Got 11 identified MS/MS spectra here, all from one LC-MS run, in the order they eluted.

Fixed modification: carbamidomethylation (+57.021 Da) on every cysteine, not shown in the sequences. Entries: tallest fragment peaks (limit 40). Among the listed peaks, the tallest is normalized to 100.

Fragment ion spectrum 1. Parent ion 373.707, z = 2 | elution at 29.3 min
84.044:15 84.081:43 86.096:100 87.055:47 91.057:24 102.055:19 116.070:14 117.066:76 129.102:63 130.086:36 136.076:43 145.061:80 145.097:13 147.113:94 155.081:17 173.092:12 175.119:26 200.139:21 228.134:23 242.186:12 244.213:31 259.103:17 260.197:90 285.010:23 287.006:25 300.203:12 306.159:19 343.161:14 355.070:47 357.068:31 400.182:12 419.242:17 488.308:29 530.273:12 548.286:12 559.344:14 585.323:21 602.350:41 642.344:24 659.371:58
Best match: SGNLDLK, 99%
Explained peaks: 84.081 [imm K-NH3] | 86.096 [imm L/I] | 87.055 [imm N] | 117.066 [a2] | 129.102 [y1-H2O] | 130.086 [y1-NH3] | 145.061 [b2] | 147.113 [y1] | 200.139 [int(NL-CO)] | 228.134 [int(NL)] | 242.186 [y2-H2O] | 259.103 [b3] | 260.197 [y2] | 343.161 [int(NLD)] | 400.182 [int(GNLD)] | 488.308 [y4] | 585.323 [y5-NH3] | 602.350 [y5] | 642.344 [y6-NH3] | 659.371 [y6]

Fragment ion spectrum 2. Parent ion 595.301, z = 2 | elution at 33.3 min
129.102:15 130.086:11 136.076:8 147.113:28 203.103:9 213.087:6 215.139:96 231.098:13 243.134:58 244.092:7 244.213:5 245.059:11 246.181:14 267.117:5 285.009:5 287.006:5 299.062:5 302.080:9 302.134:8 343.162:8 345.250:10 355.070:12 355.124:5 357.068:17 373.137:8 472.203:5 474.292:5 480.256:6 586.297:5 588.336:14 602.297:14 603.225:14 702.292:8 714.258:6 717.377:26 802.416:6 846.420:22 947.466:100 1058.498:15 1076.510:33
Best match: IETEENEVVK, 99%
Explained peaks: 129.102 [y1-H2O] | 130.086 [y1-NH3] | 147.113 [y1] | 203.103 [int(ET-CO)] | 213.087 [int(ET-H2O)] | 215.139 [a2] | 231.098 [int(ET)] | 243.134 [b2] | 244.092 [int(EN)] | 246.181 [y2] | 343.162 [int(NEV)] | 345.250 [y3] | 355.124 [int(EEN-H2O)] | 373.137 [int(EEN)] | 472.203 [int(ENEV)] | 474.292 [y4] | 586.297 [precursor-H2O++] | 588.336 [y5] | 717.377 [y6] | 846.420 [y7] | 947.466 [y8] | 1058.498 [y9-H2O] | 1076.510 [y9]

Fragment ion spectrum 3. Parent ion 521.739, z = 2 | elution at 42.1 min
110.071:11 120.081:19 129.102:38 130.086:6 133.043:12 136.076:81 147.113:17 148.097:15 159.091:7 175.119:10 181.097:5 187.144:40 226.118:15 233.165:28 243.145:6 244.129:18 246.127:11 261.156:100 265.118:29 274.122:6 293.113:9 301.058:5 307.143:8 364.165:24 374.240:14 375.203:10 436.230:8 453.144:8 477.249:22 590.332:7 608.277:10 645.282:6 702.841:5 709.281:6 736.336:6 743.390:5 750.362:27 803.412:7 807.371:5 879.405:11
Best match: YECIIGCK, 99%
Explained peaks: 129.102 [y1-H2O] | 130.086 [y1-NH3] | 133.043 [imm C(cam)] | 136.076 [imm Y] | 147.113 [y1] | 265.118 [a2] | 293.113 [b2] | 307.143 [y2] | 364.165 [y3] | 453.144 [b3] | 477.249 [y4] | 590.332 [y5] | 736.336 [b6] | 750.362 [y6] | 879.405 [y7]

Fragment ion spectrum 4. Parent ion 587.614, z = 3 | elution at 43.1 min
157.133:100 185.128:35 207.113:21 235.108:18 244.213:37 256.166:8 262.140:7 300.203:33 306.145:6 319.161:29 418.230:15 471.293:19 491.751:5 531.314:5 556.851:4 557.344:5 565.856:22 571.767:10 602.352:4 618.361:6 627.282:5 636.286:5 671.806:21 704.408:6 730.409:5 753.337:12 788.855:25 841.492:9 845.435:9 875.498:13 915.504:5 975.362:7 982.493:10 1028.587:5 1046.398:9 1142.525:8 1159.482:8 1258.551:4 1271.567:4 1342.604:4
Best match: AIAYAECHDQALVGDK, 99%
Explained peaks: 157.133 [a2] | 185.128 [b2] | 207.113 [int(AY-CO)] | 235.108 [int(AY)] | 256.166 [b3] | 262.140 [y2] | 306.145 [int(AYA)] | 319.161 [y3] | 418.230 [y4] | 491.751 [y9++] | 531.314 [y5] | 571.767 [y10++] | 602.352 [y6] | 627.282 [y11-H2O++] | 636.286 [y11++] | 671.806 [y12++] | 730.409 [y7] | 753.337 [y13++] | 788.855 [y14++] | 845.435 [y8] | 982.493 [y9] | 1142.525 [y10] | 1159.482 [b10] | 1271.567 [y11] | 1342.604 [y12]

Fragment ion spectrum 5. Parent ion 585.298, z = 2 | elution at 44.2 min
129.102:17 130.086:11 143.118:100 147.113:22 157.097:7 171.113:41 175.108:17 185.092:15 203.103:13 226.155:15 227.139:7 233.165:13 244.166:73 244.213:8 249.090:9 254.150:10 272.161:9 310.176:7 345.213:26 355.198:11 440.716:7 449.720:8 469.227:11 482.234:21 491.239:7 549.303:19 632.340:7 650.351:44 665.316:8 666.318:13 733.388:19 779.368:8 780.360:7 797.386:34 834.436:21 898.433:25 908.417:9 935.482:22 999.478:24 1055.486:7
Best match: GLTTM[+15.9949]TGFTPK, 99%
Explained peaks: 129.102 [y1-H2O] | 130.086 [y1-NH3] | 143.118 [a2] | 147.113 [y1] | 171.113 [b2] | 175.108 [int(TT-CO)] | 185.092 [int(TT-H2O)] | 203.103 [int(TT)] | 226.155 [y2-H2O] | 227.139 [y2-NH3] | 244.166 [y2] | 249.090 [int(TM[+15.9949])] | 254.150 [b3-H2O] | 272.161 [b3] | 345.213 [y3] | 355.198 [b4-H2O] | 440.716 [y8-H2O++] | 449.720 [y8++] | 491.239 [y9-H2O++] | 549.303 [y5] | 632.340 [y6-H2O] | 650.351 [y6] | 733.388 [y7-CH4SO] | 779.368 [y7-H2O] | 780.360 [y7-NH3] | 797.386 [y7] | 834.436 [y8-CH4SO] | 898.433 [y8] | 908.417 [b9-H2O] | 935.482 [y9-CH4SO] | 999.478 [y9]

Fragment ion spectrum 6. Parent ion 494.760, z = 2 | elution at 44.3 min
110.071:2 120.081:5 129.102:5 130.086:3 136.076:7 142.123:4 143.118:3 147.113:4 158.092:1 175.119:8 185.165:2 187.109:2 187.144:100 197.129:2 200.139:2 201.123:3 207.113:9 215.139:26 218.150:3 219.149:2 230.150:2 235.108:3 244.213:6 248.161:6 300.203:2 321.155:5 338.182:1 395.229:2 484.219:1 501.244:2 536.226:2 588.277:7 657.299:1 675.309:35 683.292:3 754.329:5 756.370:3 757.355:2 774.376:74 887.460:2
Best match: TIVSSYYR, 99%
Explained peaks: 136.076 [imm Y] | 158.092 [y1-NH3] | 175.119 [y1] | 187.109 [int(VS)] | 187.144 [a2] | 197.129 [b2-H2O] | 215.139 [b2] | 321.155 [y2-NH3] | 338.182 [y2] | 484.219 [y3-NH3] | 501.244 [y3] | 588.277 [y4] | 657.299 [y5-H2O] | 675.309 [y5] | 756.370 [y6-H2O] | 757.355 [y6-NH3] | 774.376 [y6] | 887.460 [y7]

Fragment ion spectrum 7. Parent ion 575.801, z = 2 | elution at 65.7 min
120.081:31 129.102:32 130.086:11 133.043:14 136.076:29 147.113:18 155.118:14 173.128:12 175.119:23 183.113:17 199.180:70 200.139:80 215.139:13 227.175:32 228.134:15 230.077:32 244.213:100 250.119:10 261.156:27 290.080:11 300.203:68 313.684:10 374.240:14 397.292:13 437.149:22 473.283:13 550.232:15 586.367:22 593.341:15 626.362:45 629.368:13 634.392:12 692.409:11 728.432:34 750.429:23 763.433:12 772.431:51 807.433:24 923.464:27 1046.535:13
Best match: NLCEFLINK, 99%
Explained peaks: 120.081 [imm F] | 129.102 [y1-H2O] | 130.086 [y1-NH3] | 133.043 [imm C(cam)] | 147.113 [y1] | 200.139 [a2] | 228.134 [b2] | 261.156 [y2] | 374.240 [y3] | 437.149 [int(CEF)] | 550.232 [int(LCEF)] | 634.392 [y5] | 763.433 [y6] | 923.464 [y7]

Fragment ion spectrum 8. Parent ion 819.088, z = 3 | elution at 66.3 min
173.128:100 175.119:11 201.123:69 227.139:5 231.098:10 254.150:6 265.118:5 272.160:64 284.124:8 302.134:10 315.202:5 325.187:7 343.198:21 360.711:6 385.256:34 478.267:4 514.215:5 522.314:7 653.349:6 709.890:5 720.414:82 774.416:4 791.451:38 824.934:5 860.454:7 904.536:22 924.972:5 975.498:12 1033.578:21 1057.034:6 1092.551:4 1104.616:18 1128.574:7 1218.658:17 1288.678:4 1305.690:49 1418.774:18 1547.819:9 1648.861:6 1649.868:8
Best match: SLAAYTEATEISNAELAPTHPIR, 99%
Explained peaks: 173.128 [a2] | 175.119 [y1] | 201.123 [b2] | 231.098 [int(TE)] | 254.150 [b3-H2O] | 265.118 [int(YT)] | 272.160 [b3] | 284.124 [int(TEA-H2O)] | 302.134 [int(TEA)] | 315.202 [a4] | 325.187 [b4-H2O] | 343.198 [b4] | 360.711 [y6++] | 385.256 [y3] | 522.314 [y4] | 653.349 [y12++] | 709.890 [y13++] | 720.414 [y6] | 774.416 [y14++] | 791.451 [y7] | 824.934 [y15++] | 860.454 [y16++] | 904.536 [y8] | 924.972 [y17++] | 975.498 [y18++] | 1033.578 [y9] | 1057.034 [y19++] | 1092.551 [y20++] | 1104.616 [y10] | 1218.658 [y11] | 1305.690 [y12] | 1418.774 [y13] | 1547.819 [y14] | 1648.861 [y15] | 1649.868 [y15 iso1]

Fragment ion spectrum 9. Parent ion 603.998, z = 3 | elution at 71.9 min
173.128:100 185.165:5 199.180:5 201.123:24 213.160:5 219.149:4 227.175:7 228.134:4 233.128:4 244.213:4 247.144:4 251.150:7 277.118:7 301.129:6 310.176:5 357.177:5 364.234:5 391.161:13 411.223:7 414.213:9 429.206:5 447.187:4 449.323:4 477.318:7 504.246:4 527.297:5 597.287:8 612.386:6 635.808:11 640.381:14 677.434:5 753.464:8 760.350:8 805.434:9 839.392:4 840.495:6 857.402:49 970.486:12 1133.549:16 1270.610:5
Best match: TVLLLHYIPYGETYK, 99%
Explained peaks: 173.128 [a2] | 185.165 [int(VL-CO)] | 199.180 [int(LL-CO)] | 201.123 [b2] | 213.160 [int(VL)] | 227.175 [int(LL)] | 251.150 [int(LH)] | 301.129 [int(HY)] | 310.176 [y2] | 364.234 [int(LLH)] | 411.223 [y3] | 414.213 [int(LHY)] | 429.206 [y7++] | 447.187 [int(PYGE)] | 477.318 [int(LLLH)] | 527.297 [int(LLHY)] | 597.287 [y5] | 635.808 [y10++] | 677.434 [b6] | 760.350 [y6] | 805.434 [y13++] | 839.392 [y7-H2O] | 840.495 [b7] | 857.402 [y7] | 970.486 [y8] | 1133.549 [y9] | 1270.610 [y10]

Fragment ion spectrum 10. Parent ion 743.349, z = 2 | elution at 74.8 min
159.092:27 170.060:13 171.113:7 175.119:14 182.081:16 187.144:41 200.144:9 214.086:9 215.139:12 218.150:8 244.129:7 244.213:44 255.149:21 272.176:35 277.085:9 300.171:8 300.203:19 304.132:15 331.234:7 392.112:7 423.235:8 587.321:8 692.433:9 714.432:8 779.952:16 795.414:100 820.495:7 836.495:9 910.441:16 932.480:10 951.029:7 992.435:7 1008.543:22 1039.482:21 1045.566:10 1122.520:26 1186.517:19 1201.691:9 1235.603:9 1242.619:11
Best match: WLM[+15.9949]EDPFQFTR, 99%
Explained peaks: 159.092 [imm W] | 175.119 [y1] | 272.176 [a2] | 300.171 [b2] | 392.112 [int(M[+15.9949]ED)] | 423.235 [y3] | 795.414 [y6] | 910.441 [y7] | 1039.482 [y8] | 1122.520 [y9-CH4SO] | 1186.517 [y9] | 1235.603 [y10-CH4SO]

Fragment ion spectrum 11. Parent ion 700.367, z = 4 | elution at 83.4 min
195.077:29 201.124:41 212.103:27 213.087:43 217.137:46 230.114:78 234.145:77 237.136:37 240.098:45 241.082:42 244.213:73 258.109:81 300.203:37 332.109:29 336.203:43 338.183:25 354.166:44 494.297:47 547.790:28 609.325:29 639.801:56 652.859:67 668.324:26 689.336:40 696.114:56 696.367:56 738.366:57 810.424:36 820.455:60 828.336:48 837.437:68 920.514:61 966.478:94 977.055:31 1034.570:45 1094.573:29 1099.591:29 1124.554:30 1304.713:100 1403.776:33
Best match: QELGSSEDITVHVVPLKEVEDFLSK, 99%
Explained peaks: 201.124 [int(TV)] | 230.114 [a2] | 234.145 [y2] | 237.136 [int(VH)] | 240.098 [b2-H2O] | 241.082 [b2-NH3] | 258.109 [b2] | 332.109 [int(SED)] | 336.203 [int(VHV)] | 338.183 [int(TVH)] | 354.166 [b3-NH3] | 494.297 [y4] | 547.790 [y9++] | 609.325 [y5] | 639.801 [b12-H2O++] | 652.859 [y11++] | 689.336 [b13-H2O++] | 696.114 [precursor-NH3++++] | 696.367 [precursor-NH3++++ iso1] | 738.366 [y6] | 820.455 [y14++] | 828.336 [b8-H2O] | 837.437 [y7] | 920.514 [y16++] | 966.478 [y8] | 977.055 [y17++] | 1034.570 [y18++] | 1094.573 [y9] | 1304.713 [y11] | 1403.776 [y12]

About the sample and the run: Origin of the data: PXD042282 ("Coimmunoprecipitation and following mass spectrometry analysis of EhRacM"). The sample derives from Entamoeba histolytica HM-1:IMSS. Recorded for this sample: strain: HM-1:IMSS; material: trophozoites; genotype: empty vector (pEhEx-HA mock); treatment: DSP crosslinking; medium: BIS medium; extract: anti-HA co-immunoprecipitation eluate. Protease for the digest: trypsin. The instrument used was Orbitrap Fusion Lumos.